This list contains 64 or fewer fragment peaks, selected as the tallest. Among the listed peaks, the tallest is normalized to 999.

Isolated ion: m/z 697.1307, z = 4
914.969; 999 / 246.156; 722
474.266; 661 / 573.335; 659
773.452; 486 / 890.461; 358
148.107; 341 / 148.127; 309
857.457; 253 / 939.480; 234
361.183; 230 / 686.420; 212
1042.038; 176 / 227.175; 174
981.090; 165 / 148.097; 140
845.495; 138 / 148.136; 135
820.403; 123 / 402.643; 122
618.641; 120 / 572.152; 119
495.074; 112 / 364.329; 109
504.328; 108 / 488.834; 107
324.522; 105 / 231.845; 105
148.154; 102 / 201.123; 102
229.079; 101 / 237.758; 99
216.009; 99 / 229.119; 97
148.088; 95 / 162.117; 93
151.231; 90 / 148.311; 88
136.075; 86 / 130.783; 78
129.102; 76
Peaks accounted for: y2 +AR = 246.16; y3 +D = 361.18; y4 +L = 474.27; y5 +V = 573.34; y6 +L = 686.42; y7 +S = 773.45; b2 +IL = 227.18; b7 = 890.46; b15^2 = 857.46; b16^2 +D = 914.97; b19-NH3^2 = 1042.04; int. SL = 201.12; int. DL = 229.12; immonium Y = 136.08
Interpretation: ILYQEKDPKIEAVADDLASLVLDAR, probability 0.75 / ILYQEKEPKVEAVADDLASLVLDAR, probability 0.15
Another sequence also explains some of the peaks.
Neutral mass: 2784.494 Da

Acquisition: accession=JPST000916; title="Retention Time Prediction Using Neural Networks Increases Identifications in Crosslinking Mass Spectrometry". Organism: Escherichia coli. Sample conditions: material: Fanconi anaemia monoubiquitin ligase complex; extract: SCX fractionation; fraction: SCX 25 to 28. Digestion of the proteins employed trypsin. The peptides were measured on Q Exactive.